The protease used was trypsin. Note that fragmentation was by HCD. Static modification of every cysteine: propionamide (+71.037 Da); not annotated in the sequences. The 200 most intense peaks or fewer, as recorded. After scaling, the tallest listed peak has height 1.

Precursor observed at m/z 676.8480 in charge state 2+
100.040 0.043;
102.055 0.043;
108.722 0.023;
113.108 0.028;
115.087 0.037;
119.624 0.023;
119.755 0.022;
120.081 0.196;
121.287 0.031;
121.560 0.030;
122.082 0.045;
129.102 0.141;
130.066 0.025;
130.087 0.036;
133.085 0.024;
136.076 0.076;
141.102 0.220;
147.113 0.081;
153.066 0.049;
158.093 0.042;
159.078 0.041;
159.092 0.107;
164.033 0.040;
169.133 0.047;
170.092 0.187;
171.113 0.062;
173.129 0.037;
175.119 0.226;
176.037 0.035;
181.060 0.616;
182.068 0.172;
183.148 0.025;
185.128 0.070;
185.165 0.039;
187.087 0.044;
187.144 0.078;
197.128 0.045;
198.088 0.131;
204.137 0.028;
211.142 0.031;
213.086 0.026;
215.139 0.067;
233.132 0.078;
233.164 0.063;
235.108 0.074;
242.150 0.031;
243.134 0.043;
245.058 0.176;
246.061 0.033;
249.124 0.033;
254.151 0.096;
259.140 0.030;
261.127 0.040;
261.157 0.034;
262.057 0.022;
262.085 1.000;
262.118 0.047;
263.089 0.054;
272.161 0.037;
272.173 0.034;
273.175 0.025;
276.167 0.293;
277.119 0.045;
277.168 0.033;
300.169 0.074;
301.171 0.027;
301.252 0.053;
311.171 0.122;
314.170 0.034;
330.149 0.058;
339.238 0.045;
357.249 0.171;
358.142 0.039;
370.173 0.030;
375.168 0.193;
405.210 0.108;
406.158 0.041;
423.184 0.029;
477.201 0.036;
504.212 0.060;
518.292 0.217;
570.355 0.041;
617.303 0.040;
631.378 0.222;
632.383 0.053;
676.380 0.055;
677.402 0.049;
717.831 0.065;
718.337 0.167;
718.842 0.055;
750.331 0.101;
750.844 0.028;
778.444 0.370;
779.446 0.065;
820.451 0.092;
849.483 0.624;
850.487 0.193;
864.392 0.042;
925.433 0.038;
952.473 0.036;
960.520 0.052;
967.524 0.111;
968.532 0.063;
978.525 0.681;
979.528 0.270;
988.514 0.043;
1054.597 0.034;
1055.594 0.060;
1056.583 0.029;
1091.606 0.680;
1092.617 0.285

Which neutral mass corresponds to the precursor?
The m/z less the proton mass (1.00728), all multiplied by 2, is 1351.681 Da.

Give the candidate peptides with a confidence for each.
NM[+15.9949]LEAFIIETR
Reliability: 99%

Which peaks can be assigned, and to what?
imm(E) 102.055
imm(F) 120.081
y1-NH3+ 158.093
y1+ 175.119
b2-CH4SO+ 198.088
internal LE-CO 215.139
internal M[+15.9949]L-CO 233.132
internal LE 243.134
b2-NH3+ 245.058
b2-NH3+ M+1 246.061
y2-NH3+ 259.140
internal M[+15.9949]L 261.127
b2+ 262.085
b2+ M+1 263.089
y2+ 276.167
y2+ M+1 277.168
b3-CH4SO+ 311.171
internal LEA 314.170
b3-NH3+ 358.142
b3+ 375.168
y3+ 405.210
b4+ 504.212
y4+ 518.292
y5+ 631.378
y5+ M+1 632.383
y6+ 778.444
y6+ M+1 779.446
y7+ 849.483
y7+ M+1 850.487
y8-H2O+ 960.520
y8+ 978.525
y8+ M+1 979.528
y9+ 1091.606
y9+ M+1 1092.617

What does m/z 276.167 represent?
The ion y2+ accounts for m/z 276.167: the last 2 residues (TR), charge 1+.

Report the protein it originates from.
Uncharacterized protein (PANT1444_LOCUS8815, A0A7S0EL18, Phaeocystis antarctica), residues 680 to 690.

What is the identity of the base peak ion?
m/z 262.085, ion b2+, the first 2 residues (NM), charge 1+.

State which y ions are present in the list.
y1, y2, y3, y4, y5, y6, y7, y8 and y9.